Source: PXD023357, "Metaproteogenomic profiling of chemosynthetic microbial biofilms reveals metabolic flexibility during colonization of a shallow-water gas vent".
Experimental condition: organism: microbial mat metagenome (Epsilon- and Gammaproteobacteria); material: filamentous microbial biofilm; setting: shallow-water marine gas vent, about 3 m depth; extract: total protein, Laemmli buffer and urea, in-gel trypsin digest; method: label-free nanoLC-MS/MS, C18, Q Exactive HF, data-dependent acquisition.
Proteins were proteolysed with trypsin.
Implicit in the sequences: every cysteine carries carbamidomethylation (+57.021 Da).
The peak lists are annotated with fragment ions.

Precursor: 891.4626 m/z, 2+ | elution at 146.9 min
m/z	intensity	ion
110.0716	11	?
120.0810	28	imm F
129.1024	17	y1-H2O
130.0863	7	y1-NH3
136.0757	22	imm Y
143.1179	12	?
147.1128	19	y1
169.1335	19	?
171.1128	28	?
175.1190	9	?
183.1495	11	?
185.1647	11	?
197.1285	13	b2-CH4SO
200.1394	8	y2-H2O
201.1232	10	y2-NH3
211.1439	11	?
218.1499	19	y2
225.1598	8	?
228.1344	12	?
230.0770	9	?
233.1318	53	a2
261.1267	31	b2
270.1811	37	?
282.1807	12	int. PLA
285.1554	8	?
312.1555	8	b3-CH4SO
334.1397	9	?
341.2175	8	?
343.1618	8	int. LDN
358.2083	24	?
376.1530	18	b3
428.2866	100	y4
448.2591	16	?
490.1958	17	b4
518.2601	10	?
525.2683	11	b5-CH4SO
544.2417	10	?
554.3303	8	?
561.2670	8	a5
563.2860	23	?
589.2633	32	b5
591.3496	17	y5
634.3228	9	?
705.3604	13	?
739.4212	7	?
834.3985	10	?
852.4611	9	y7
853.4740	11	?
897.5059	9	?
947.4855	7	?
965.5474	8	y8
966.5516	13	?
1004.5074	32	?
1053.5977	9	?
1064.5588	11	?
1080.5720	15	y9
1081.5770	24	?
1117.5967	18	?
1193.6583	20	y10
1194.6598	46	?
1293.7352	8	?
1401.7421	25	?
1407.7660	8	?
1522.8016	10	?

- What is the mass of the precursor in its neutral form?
  A neutral mass of 1780.911 Da follows from (m/z − 1.00728) × 2.

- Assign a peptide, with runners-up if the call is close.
  M(+15.99)LDNVIDLNFYPLAK (99%)

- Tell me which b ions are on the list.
  b2, b3, b4 and b5.

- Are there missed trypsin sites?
  It has none.